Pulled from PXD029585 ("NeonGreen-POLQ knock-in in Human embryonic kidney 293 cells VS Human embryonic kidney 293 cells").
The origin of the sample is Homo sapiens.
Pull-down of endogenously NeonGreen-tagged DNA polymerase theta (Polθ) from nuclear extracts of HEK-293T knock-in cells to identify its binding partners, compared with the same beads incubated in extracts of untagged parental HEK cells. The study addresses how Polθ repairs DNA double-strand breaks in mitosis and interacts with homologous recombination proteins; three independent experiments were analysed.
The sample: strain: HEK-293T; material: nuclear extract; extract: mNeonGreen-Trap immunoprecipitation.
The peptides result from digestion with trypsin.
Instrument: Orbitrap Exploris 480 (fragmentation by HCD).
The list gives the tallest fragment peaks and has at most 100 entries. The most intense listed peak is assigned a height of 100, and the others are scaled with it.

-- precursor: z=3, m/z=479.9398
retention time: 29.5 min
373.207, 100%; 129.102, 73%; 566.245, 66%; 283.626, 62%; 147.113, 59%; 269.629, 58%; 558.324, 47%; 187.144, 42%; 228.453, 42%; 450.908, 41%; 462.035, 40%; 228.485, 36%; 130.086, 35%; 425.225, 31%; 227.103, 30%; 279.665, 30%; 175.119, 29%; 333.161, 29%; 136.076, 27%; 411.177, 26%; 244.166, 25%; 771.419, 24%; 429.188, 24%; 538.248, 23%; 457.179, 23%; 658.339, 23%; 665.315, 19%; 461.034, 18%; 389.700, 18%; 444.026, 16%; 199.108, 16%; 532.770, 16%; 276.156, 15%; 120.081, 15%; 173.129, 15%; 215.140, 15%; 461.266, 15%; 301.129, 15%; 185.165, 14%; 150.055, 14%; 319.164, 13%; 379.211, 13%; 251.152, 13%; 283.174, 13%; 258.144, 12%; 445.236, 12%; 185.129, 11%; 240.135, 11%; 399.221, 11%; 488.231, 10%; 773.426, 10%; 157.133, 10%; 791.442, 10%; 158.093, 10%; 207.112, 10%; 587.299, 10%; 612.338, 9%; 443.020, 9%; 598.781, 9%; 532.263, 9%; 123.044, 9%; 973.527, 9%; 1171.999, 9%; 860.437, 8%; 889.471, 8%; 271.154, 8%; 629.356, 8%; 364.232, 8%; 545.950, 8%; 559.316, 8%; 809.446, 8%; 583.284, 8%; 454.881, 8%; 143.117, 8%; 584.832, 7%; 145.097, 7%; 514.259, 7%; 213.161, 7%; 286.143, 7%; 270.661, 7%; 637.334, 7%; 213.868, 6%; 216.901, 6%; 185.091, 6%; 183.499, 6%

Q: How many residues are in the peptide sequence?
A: Its length is 14 residues.

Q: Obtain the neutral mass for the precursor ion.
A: (m/z − 1.00728) × 3 = 1436.798 Da.

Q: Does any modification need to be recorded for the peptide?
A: No modifications to list.

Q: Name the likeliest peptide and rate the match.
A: {"TLLHLGSSAPGKEK": "99%"}

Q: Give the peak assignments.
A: y1-H2O = 129.102 | y1 = 147.113 | y5 = 558.324 | a2 = 187.144 | y1-NH3 = 130.086 | y5²⁺ = 279.665 | y2 = 276.156 | b2 = 215.140 | y4 = 461.266 | int. PGK = 283.174 | y2-H2O = 258.144 | b8-H2O = 791.442 | y12²⁺ = 612.338 | y10 = 973.527 | y9 = 860.437 | y5-NH3²⁺ = 271.154 | y6 = 629.356 | int. LLH = 364.232 | b8 = 809.446 | y5-H2O²⁺ = 270.661
Further peaks fit a co-eluting peptide: HYQHVLAVDPEK, charge 3, m/z 479.25; its peaks: b2 = 301.129 | y3 = 373.207 | b3 = 429.188 | y4 = 488.231 | b4 = 566.245 | y5 = 587.299 | y6 = 658.339 | b5 = 665.315 | y7 = 771.419